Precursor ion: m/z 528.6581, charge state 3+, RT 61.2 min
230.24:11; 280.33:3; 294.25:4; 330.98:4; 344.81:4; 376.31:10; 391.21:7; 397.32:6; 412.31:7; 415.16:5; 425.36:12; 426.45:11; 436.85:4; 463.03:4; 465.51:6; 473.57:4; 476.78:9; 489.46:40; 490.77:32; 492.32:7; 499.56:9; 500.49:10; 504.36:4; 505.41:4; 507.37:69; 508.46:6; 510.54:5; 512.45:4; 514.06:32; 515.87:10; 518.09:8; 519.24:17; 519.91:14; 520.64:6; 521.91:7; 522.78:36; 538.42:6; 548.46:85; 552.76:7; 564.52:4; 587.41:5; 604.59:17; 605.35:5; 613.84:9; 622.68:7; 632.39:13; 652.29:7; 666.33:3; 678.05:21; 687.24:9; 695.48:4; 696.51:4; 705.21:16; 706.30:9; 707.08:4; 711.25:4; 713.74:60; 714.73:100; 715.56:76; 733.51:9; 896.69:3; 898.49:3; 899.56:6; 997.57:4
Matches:
- [TMT6plex]-K[TMT6plex]TYEDLK[TMT6plex] 65%
- [TMT6plex]-K[TMT6plex]TYEDIK[TMT6plex] 35%
Precursor neutral mass: 1582.952 Da
Explained peaks, taking the likeliest candidate:
- 376.31: y1
- 489.46: y2
- 604.59: y3
- 733.51: y4
- 896.69: y5
- 997.57: y6
- 499.56: y6++
- 490.77: b4++
- 548.46: b5++
- 522.78: precursor-H2O+++

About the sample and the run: Sample species: Homo sapiens. Digestion was done with trypsin. The fragmentation method was CID, and the measurements were made on Orbitrap Fusion Lumos. MS2 resolution: low (0.5 m/z tolerance).